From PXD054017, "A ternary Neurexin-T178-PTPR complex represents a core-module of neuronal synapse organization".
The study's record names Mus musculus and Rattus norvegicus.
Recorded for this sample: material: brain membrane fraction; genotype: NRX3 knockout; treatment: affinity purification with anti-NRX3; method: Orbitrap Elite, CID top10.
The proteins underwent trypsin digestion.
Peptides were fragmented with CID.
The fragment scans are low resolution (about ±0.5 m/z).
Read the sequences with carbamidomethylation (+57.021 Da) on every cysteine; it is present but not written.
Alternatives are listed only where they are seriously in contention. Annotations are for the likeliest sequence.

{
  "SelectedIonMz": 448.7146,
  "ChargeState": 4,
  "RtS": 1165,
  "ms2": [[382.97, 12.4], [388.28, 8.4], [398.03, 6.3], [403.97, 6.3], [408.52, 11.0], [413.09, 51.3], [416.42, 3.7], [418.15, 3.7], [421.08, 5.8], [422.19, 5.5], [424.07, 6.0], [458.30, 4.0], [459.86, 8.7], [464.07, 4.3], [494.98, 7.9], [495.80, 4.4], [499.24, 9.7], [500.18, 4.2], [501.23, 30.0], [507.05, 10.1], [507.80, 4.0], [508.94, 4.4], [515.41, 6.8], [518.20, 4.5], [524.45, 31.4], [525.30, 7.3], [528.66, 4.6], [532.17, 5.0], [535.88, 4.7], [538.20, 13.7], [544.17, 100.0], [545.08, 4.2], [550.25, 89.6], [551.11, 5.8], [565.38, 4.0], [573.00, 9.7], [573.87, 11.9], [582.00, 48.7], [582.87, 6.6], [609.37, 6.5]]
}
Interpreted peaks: y7²⁺ 459.86, y8²⁺ 524.45, y9²⁺ 582.00, y9³⁺ 388.28, y12³⁺ 507.05, y13³⁺ 550.25, b5-H2O 499.24
Peptide candidates:
1. GSEENLDETREQKEK (0.80)
Measured neutral mass: 1790.829 Da